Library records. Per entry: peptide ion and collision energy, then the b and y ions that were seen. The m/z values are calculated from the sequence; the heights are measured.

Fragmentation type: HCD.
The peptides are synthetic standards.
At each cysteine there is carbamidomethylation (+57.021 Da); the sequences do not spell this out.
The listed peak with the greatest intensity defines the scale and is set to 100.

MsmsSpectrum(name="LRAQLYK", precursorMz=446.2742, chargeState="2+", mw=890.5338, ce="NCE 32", peak_list={147.113: (48, "y1"), 235.148: (11, "b4^2"), 270.192: (5, "b2"), 291.690: (3, "b5^2"), 310.176: (26, "y2"), 341.230: (4, "b3"), 373.221: (1, "b6^2"), 389.732: (2, "y6^2"), 423.260: (3, "y3"), 469.288: (65, "b4"), 551.319: (1, "y4"), 582.372: (100, "b5"), 622.356: (6, "y5"), 745.436: (48, "b6"), 778.457: (1, "y6")})

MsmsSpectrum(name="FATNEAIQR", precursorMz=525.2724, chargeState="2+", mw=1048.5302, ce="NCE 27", peak_list={175.119: (12, "y1"), 219.113: (57, "b2"), 303.178: (22, "y2"), 320.160: (12, "b3"), 365.696: (4, "y6^2"), 416.220: (17, "y7^2"), 416.262: (19, "y3"), 434.203: (3, "b4"), 451.738: (4, "y8^2"), 487.299: (49, "y4"), 563.246: (5, "b5"), 616.341: (36, "y5"), 634.283: (2, "b6"), 730.384: (47, "y6"), 747.367: (1, "b7"), 831.432: (100, "y7"), 875.426: (1, "b8"), 902.469: (22, "y8")})

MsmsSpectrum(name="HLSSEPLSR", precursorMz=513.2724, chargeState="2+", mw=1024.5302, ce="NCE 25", peak_list={175.119: (2, "y1"), 251.150: (85, "b2"), 262.151: (1, "y2"), 326.158: (1, "b6^2"), 338.182: (5, "b3"), 382.701: (1, "b7^2"), 425.214: (1, "b4"), 426.217: (1, "b8^2"), 444.743: (2, "y8^2"), 472.288: (13, "y4"), 554.257: (7, "b5"), 601.330: (2, "y5"), 688.362: (9, "y6"), 764.394: (1, "b7"), 775.394: (100, "y7"), 851.426: (1, "b8"), 888.479: (25, "y8")})

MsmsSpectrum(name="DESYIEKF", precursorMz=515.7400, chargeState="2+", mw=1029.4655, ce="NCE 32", peak_list={166.086: (24, "y1"), 245.077: (100, "b2"), 294.181: (77, "y2"), 332.109: (25, "b3"), 350.189: (2, "y5^2"), 423.224: (46, "y3"), 433.201: (3, "b7^2"), 495.172: (5, "b4"), 536.308: (42, "y4"), 608.256: (2, "b5"), 699.371: (27, "y5"), 786.403: (59, "y6")})

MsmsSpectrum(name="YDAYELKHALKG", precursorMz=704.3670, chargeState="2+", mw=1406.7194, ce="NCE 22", peak_list={204.134: (30, "y2"), 279.098: (8, "b2"), 317.218: (5, "y3"), 350.135: (12, "b3"), 388.255: (7, "y4"), 513.198: (4, "b4"), 525.314: (17, "y5"), 529.803: (4, "y9^2"), 565.322: (55, "y10^2"), 602.803: (8, "b10^2"), 622.835: (10, "y11^2"), 642.241: (7, "b5"), 653.409: (11, "y6"), 666.851: (100, "b11^2"), 755.325: (9, "b6"), 766.493: (12, "y7"), 883.420: (8, "b7"), 895.536: (12, "y8"), 1058.599: (8, "y9"), 1091.516: (8, "b9"), 1129.636: (5, "y10"), 1204.600: (31, "b10")})

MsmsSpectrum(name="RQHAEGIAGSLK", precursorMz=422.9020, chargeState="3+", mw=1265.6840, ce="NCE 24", peak_list={147.113: (7, "y1"), 211.617: (13, "b3^2"), 247.135: (15, "b4^2"), 260.197: (2, "y2"), 285.167: (2, "b2"), 311.656: (20, "b5^2"), 340.167: (11, "b6^2"), 347.229: (1, "y3"), 396.709: (7, "b7^2"), 404.250: (5, "y4"), 422.226: (27, "b3"), 423.240: (100, "y9^2"), 432.228: (6, "b8^2"), 460.738: (6, "b9^2"), 475.287: (16, "y5"), 491.769: (1, "y10^2"), 493.263: (3, "b4"), 504.254: (6, "b10^2"), 588.372: (2, "y6"), 622.306: (2, "b5"), 645.393: (22, "y7"), 679.327: (7, "b6"), 774.436: (11, "y8"), 792.411: (2, "b7"), 845.473: (3, "y9"), 1007.502: (1, "b10")})

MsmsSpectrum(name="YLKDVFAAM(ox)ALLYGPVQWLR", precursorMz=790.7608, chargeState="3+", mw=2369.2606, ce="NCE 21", peak_list={175.119: (6, "y1"), 277.155: (3, "b2"), 288.203: (5, "y2"), 399.735: (21, "y6^2"), 428.245: (15, "y7^2"), 454.747: (2, "b8^2"), 474.282: (7, "y3"), 509.777: (27, "y8^2"), 520.277: (1, "b4"), 528.265: (17, "b9^2"), 563.784: (40, "b10^2"), 566.319: (12, "y9^2"), 602.341: (5, "y4"), 619.345: (6, "b5"), 620.326: (44, "b11^2"), 622.861: (3, "y10^2"), 658.380: (2, "y11^2"), 676.868: (37, "b12^2"), 731.897: (2, "y12^2"), 758.399: (18, "b13^2"), 766.413: (4, "b6"), 767.416: (3, "y13^2"), 786.910: (13, "b14^2"), 798.462: (55, "y6"), 837.451: (6, "b7"), 855.484: (100, "y7"), 884.971: (2, "b16^2"), 908.488: (5, "b8"), 949.000: (3, "b17^2"), 1018.547: (82, "y8"), 1055.523: (4, "b9"), 1126.560: (12, "b10"), 1131.631: (28, "y9"), 1239.644: (12, "b11"), 1244.715: (4, "y10"), 1315.752: (3, "y11"), 1352.728: (10, "b12"), 1515.792: (2, "b13"), 1572.813: (5, "b14")})

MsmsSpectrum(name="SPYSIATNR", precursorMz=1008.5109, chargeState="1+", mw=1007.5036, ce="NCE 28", peak_list={175.119: (100, "y1"), 289.162: (23, "y2"), 348.155: (28, "b3"), 390.210: (41, "y3"), 435.187: (69, "b4"), 461.247: (39, "y4"), 548.271: (53, "b5"), 574.331: (22, "y5"), 619.309: (93, "b6"), 661.363: (33, "y6"), 720.356: (35, "b7"), 824.426: (29, "y7"), 834.399: (32, "b8")})

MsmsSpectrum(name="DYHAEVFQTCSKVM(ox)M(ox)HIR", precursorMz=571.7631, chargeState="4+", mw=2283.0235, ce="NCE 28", peak_list={175.119: (4, "y1"), 398.524: (1, "y9^3"), 416.156: (7, "b3"), 425.262: (1, "y3"), 431.690: (5, "b7^2"), 432.207: (7, "y10^3"), 474.893: (2, "y11^3"), 487.194: (5, "b4"), 495.719: (2, "b8^2"), 517.268: (9, "y8^2"), 523.916: (3, "y12^3"), 546.243: (1, "b9^2"), 572.297: (100, "y4"), 597.283: (25, "y9^2"), 647.807: (48, "y10^2"), 669.318: (1, "y16^3"), 711.836: (16, "y11^2"), 715.305: (50, "b6"), 719.333: (2, "y5"), 785.370: (6, "y12^2"), 862.373: (14, "b7"), 930.392: (8, "b15^2"), 990.432: (2, "b8")})